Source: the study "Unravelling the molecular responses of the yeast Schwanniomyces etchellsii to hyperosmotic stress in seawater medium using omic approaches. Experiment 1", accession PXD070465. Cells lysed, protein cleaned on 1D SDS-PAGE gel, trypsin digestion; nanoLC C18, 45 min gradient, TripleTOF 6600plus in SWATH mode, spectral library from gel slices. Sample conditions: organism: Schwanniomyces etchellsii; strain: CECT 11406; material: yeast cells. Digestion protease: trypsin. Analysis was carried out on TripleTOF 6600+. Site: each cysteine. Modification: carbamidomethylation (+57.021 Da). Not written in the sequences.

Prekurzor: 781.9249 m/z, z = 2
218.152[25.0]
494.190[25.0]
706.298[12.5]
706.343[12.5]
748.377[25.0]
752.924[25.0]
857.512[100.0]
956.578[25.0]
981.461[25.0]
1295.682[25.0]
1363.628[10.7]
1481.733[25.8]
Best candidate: YSDQLVAVVEQLAK - 90%
Elemental formula: C70H115N17O23; Precursor mass error: +0.0 ppm; Bonds covered: 4 of 13; Precursor neutral mass: 1561.835 Da; Stretches of unproven order: Y1-Q4, A7-L12, A13-K14
Assigned peaks: 218.152 y2; 494.190 b4; 706.343 b6; 857.512 y8; 956.578 y9